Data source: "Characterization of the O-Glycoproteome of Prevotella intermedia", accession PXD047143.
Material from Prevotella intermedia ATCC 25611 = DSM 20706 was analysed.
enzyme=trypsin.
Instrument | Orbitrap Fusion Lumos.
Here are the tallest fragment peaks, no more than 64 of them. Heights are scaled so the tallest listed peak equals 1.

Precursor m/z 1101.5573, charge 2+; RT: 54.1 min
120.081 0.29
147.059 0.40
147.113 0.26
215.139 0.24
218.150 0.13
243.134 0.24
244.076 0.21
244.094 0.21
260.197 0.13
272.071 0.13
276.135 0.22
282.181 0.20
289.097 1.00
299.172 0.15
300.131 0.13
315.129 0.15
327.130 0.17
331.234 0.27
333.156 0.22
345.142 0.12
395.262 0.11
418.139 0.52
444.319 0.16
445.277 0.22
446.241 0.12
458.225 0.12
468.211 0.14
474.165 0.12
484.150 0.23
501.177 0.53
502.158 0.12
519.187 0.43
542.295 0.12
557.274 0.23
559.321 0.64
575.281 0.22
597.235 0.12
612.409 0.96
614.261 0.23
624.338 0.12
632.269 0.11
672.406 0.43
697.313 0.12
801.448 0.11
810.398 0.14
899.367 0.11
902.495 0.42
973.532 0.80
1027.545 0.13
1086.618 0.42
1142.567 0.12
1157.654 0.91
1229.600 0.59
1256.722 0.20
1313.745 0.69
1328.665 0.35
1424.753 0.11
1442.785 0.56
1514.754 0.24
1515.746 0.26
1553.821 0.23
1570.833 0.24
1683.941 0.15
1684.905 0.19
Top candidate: ELFQGLWVSDDNGEPALLAK (prob. 0.99)
Modifications: none
Chemical formula: C100H152N24O32
Calculated monoisotopic mass: 2201.1004 Da
Mass error: -0.2 ppm
Intensity explained: 30%
Neutral mass: 2201.100 Da
Order not shown by the fragments: E1-L2, F3-G5, D11-E14, P15-A16
Fragment annotation: imm. F at 120.081, y1 at 147.113, a2 at 215.139, y2 at 218.150, b2 at 243.134, int(PAL) at 282.181, int(QGL) at 299.172, y3 at 331.234, int(FQG) at 333.156, y4 at 444.319, int(LFQG) at 446.241, b5-18 at 557.274, b5 at 575.281, y6 at 612.409, y10 at 1027.545, y11 at 1142.567, y12 at 1229.600, y13 at 1328.665, y14 at 1514.754, y14 13C at 1515.746